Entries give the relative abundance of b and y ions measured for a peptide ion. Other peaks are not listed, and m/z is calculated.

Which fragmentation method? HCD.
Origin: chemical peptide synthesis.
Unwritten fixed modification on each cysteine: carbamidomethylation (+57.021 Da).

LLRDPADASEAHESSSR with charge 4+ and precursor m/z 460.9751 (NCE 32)
(175.119,14) "y1"
(227.175,5) "b2"
(249.655,59) "b4^2+"
(262.151,6) "y2"
(298.182,36) "b5^2+"
(333.700,9) "b6^2+"
(349.183,10) "y3"
(351.662,69) "y6^2+"
(383.277,7) "b3"
(387.180,50) "y7^2+"
(391.214,12) "b7^2+"
(436.215,65) "y4"
(451.702,16) "y8^2+"
(495.218,82) "y9^2+"
(498.303,69) "b4"
(530.736,55) "y10^2+"
(538.908,22) "y15^3+"
(556.260,7) "b16^3+"
(565.258,100) "y5"
(576.603,48) "y16^3+"
(588.250,80) "y11^2+"
(595.356,42) "b5"
(623.768,9) "y12^2+"
(666.393,16) "b6"
(672.295,9) "y13^2+"
(702.317,73) "y6"
(773.354,45) "y7"
(781.420,27) "b7"
(790.371,2) "b15^2+"
(902.396,15) "y8"
(989.428,13) "y9"

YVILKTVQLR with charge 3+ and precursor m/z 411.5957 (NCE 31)
(175.119,8) "y1"
(263.139,22) "b2"
(288.203,5) "y2"
(372.740,51) "y6^2+"
(416.262,16) "y3"
(429.282,32) "y7^2+"
(485.824,32) "y8^2+"
(515.330,27) "y4"
(535.358,21) "y9^2+"
(616.378,100) "y5"
(744.473,72) "y6"
(857.557,30) "y7"

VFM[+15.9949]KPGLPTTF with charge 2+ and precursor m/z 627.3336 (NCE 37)
(166.086,80) "y1"
(247.144,47) "b2"
(267.134,100) "y2"
(368.182,8) "y3"
(394.180,25) "b3"
(395.220,3) "b7^2+"
(465.234,68) "y4"
(522.274,3) "b4"
(578.318,6) "y5"
(619.327,4) "b5"
(676.349,5) "b6"
(732.393,50) "y7"
(789.433,30) "b7"
(860.488,32) "y8"
(987.533,4) "b9"
(1007.523,12) "y9"
(1154.591,3) "y10"

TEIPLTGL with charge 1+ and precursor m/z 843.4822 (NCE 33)
(132.102,3) "y1"
(189.123,5) "y2"
(231.098,46) "b2"
(290.171,45) "y3"
(344.182,11) "b3"
(403.255,7) "y4"
(441.234,13) "b4"
(500.308,100) "y5"
(554.318,1) "b5"
(613.392,8) "y6"
(655.366,2) "b6"